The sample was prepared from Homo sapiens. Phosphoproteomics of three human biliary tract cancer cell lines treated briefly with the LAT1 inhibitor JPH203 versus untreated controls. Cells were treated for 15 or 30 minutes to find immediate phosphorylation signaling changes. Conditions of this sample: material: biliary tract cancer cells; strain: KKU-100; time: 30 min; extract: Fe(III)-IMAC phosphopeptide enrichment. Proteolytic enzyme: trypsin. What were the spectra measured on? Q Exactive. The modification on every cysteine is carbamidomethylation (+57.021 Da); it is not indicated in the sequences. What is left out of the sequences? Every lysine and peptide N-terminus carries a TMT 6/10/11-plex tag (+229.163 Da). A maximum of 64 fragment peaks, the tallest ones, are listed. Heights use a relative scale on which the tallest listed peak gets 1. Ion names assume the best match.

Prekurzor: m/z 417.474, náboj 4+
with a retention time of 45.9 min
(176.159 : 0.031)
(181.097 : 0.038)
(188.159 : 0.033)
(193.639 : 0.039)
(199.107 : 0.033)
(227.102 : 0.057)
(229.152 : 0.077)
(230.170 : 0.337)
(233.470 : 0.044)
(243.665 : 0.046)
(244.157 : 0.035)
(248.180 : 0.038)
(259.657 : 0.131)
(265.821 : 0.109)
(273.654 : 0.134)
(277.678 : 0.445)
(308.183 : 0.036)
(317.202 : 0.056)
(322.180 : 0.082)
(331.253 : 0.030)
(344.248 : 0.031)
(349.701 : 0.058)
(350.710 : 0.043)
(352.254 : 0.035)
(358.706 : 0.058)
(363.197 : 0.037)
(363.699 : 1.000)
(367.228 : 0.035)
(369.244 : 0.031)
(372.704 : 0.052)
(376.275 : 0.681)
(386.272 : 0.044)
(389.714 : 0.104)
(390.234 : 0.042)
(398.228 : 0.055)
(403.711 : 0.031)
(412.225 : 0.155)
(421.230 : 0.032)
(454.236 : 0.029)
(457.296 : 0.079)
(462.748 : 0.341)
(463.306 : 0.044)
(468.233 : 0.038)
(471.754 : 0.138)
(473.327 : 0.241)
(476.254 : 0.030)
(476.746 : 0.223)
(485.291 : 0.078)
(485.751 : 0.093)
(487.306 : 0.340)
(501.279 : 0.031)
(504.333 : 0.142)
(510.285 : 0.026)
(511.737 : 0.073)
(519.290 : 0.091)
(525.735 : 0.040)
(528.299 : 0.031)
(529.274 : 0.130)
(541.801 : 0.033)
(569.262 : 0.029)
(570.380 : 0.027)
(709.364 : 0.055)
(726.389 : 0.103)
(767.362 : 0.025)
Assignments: {"376.275": "y1", "504.333": "y2", "386.272": "b1", "193.639": "b1++", "273.654": "b2++", "322.180": "b3++", "525.735": "b6++", "487.306": "y2-NH3", "244.157": "y2-NH3++", "529.274": "b2-NH3", "726.389": "b4-H3PO4", "363.699": "b4-H3PO4++", "412.225": "b5-H3PO4++", "476.746": "b6-H3PO4++", "199.107": "internal PE-CO", "227.102": "internal PE", "230.170": "cleaved tag"}
Candidate: RCPT[+79.9663]PEIQK (confidence 0.99)
Share of listed intensity explained: 52%
Cleavages seen: 6 of 8
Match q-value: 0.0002
Protein: Ubiquitin carboxyl-terminal hydrolase 8 (USP8, P40818)
Protein positions: 574-582
Organism: Homo sapiens
Observed mass: 1665.867 Da
Order not fixed by the main ion series: T4-E6